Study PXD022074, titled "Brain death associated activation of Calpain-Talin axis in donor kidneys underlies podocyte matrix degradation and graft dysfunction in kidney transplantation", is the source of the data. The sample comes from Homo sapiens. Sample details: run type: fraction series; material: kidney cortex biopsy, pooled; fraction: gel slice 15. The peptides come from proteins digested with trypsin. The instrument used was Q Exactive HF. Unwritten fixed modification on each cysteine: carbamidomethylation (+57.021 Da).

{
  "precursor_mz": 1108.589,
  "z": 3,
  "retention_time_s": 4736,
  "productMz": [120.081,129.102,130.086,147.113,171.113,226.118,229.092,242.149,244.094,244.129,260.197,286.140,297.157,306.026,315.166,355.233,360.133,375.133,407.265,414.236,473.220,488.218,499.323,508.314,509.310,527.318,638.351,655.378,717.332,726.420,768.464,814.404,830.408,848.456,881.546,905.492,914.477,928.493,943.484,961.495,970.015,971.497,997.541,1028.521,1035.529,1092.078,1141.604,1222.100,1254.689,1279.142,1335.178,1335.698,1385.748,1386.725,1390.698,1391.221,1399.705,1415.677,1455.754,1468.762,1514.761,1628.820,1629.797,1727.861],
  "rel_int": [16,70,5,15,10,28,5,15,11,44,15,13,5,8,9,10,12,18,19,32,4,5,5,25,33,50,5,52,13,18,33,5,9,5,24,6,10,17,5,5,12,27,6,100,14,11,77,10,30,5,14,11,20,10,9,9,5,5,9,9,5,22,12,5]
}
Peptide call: VADKIQLINNMLDKVNEMIIGGGMAFTFLK
How sure: near certain, 99%
Mods: none
Molecular formula: C149H247N37O42S3
Monoisotopic mass: 3322.7491 Da
Bond coverage: 23 of 29
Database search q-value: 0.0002
Source protein: Phosphoglycerate kinase 1 (PGK1, P00558)
Protein positions: 217-246
Taxon: Homo sapiens
Observed mass: 3322.745 Da
Ions assigned: 1028.521 y(10) | 1141.604 y(11) | 129.102 y(1)-H2O | 655.378 b(6) | 527.318 b(5) | 244.129 int DK | 768.464 b(7) | 509.310 b(5)-H2O | 414.236 b(4) | 1254.689 y(12) | 971.497 y(9) | 508.314 y(4) | 881.546 b(8) | 1628.820 y(15) | 1385.748 y(13) | 407.265 y(3) | 726.420 y(6) | 375.133 int NEM | 928.493 y(17)²⁺ | 120.081 immonium F | 260.197 y(2) | 147.113 y(1) | 242.149 int IQ | 1335.178 b(25)²⁺ | 1035.529 b(18)²⁺ | 286.140 b(3) | 970.015 b(17)²⁺ | 360.133 int NNM | 244.094 int NE | 1092.078 b(19)²⁺ | 1222.100 y(22)²⁺ | 171.113 b(2) | 355.233 int IQL | 914.477 y(8) | 1455.754 y(26)²⁺ | 1390.698 y(25)-NH3²⁺ | 315.166 int ADK | 1468.762 b(13) | 905.492 b(16)²⁺ | 229.092 int NN | 638.351 b(6)-NH3 | 130.086 y(1)-NH3 | 1514.761 y(14) | 1727.861 y(16) | 1399.705 b(26)-H2O²⁺ | 488.218 int NEMI | 961.495 b(17)-NH3²⁺ | 499.323 a(5) | 473.220 int INNM